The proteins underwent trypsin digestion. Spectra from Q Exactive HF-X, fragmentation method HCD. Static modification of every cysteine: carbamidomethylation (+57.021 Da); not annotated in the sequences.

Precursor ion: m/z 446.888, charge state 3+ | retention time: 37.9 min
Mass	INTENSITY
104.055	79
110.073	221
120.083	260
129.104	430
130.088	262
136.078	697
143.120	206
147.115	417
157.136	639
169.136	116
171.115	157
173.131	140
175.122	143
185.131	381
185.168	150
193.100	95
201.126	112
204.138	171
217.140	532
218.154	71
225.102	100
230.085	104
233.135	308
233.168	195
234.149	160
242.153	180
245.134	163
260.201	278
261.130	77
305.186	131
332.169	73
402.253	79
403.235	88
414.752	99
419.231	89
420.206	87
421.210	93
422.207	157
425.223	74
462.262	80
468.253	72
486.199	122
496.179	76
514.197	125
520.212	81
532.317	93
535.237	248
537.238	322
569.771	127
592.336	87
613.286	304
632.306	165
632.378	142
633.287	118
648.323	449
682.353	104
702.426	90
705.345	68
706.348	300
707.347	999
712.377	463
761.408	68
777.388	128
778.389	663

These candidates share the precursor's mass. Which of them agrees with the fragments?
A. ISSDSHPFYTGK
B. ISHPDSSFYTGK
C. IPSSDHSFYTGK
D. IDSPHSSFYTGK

Option A.

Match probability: 0.99
What each peak is: {"136.08": "immonium Y", "712.38": "y6", "129.10": "y1-H2O", "147.12": "y1", "613.29": "y11²⁺", "130.09": "y1-NH3", "120.08": "immonium F", "110.07": "immonium H", "204.14": "y2", "173.13": "a2", "305.19": "y3", "569.77": "y10²⁺", "201.13": "b2", "425.22": "y7²⁺", "468.25": "y4"}